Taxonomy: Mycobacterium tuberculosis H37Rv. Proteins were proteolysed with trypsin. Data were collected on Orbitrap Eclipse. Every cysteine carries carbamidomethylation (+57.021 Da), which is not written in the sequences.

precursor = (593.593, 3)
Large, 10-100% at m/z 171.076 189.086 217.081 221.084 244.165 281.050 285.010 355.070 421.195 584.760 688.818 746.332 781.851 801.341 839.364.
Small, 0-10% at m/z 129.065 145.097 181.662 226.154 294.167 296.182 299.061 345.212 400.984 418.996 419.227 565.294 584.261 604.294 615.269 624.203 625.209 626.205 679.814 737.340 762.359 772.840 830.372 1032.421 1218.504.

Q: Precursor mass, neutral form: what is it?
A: In daltons, 1777.757, from (m/z − 1.00728) × 3.

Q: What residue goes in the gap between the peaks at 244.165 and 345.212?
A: The gap is 101.047, which matches threonine (T), residue mass 101.048.

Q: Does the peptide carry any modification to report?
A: No, there is none to report.

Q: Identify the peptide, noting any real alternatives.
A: TDADERVDDGTGSDTPK
ID confidence: 0.99

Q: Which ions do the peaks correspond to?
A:
y_15++ 781.85
y_13++ 688.82
y_2 244.17
b_2 217.08
y_16++ 839.36
y_14++ 746.33
a_2 189.09
y_6 604.29
y_8 762.36
y_3 345.21
y_15-H2O++ 772.84
y_13-H2O++ 679.81
y_2-H2O 226.15

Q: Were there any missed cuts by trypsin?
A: It contains 1, located after R6.

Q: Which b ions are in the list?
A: b2.

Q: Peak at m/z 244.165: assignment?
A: The ion at m/z 244.165 is y_2, corresponding to the last 2 residues (PK), charge 1+.